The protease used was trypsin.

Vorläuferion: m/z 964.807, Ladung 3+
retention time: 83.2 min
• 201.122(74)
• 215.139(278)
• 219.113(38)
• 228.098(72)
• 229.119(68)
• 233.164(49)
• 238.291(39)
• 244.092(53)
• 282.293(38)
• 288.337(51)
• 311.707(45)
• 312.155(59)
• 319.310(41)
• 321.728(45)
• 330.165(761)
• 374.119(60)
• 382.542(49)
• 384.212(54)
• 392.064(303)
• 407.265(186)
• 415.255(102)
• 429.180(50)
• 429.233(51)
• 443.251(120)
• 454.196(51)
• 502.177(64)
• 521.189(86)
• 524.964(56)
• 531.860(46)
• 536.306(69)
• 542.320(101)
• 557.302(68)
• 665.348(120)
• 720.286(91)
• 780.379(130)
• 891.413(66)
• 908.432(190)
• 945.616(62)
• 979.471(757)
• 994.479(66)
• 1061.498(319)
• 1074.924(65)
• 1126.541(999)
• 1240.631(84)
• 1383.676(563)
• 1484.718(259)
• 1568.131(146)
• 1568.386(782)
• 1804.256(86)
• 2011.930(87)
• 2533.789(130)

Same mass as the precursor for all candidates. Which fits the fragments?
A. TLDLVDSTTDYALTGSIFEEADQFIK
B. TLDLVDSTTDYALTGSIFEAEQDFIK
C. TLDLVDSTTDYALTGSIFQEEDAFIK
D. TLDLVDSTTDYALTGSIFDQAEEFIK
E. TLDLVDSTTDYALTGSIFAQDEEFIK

E, that is, TLDLVDSTTDYALTGSIFAQDEEFIK. How many b and y ions does each candidate match? 10 for A, 10 for B, 10 for C, 12 for D and 14 for E.

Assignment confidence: high
Fragment annotation:
- 201.122: SI internal
- 215.139: b2
- 219.113: FA internal
- 229.119: LD internal
- 244.092: QD internal
- 312.155: b3-H2O
- 330.165: b3
- 374.119: DEE internal
- 407.265: y3
- 415.255: a4
- 443.251: b4
- 502.177: QDEE internal
- 521.189: DEEF internal
- 536.306: y4
- 542.320: b5
- 665.348: y5
- 780.379: y6
- 891.413: y7-NH3
- 908.432: y7
- 979.471: y8
- 1061.498: b10
- 1126.541: y9
- 1383.676: y12
- 1484.718: y13